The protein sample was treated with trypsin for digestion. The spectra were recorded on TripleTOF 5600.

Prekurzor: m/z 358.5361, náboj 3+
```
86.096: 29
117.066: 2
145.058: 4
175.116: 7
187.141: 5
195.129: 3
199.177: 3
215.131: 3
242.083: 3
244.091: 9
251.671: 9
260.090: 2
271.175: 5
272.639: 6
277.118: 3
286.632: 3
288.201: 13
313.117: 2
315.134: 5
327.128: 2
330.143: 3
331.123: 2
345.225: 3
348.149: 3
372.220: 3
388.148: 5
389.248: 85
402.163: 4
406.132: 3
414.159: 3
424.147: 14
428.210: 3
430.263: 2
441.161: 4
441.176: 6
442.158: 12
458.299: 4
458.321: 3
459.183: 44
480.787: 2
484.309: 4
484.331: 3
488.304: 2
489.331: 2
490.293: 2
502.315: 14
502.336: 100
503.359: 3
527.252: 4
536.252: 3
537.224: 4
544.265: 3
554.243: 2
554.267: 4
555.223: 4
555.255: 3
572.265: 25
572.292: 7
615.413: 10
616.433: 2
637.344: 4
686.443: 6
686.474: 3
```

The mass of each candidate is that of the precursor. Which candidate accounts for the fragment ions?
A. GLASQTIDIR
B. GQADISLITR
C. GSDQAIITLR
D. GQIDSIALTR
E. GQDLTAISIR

Candidate C. Matched fragment ions of the b and y series: 2 for A, 6 for B, 13 for C, 3 for D and 2 for E.

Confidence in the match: 0.99
Peak identities: 86.096 is L/I immonium, 117.066 is a(2), 145.058 is b(2), 175.116 is y(1), 195.129 is y(3) 2+, 244.091 is int DQ, 251.671 is y(4) 2+, 260.090 is b(3), 271.175 is y(2)-NH3, 288.201 is y(2), 331.123 is int SDQ, 372.220 is y(3)-NH3, 388.148 is b(4), 389.248 is y(3), 402.163 is int SDQA, 428.210 is int DQAI, 441.176 is b(5)-H2O, 442.158 is b(5)-NH3, 459.183 is b(5), 484.331 is y(4)-H2O, 502.336 is y(4), 554.267 is b(6)-H2O, 572.265 is b(6), 615.413 is y(5), 686.443 is y(6)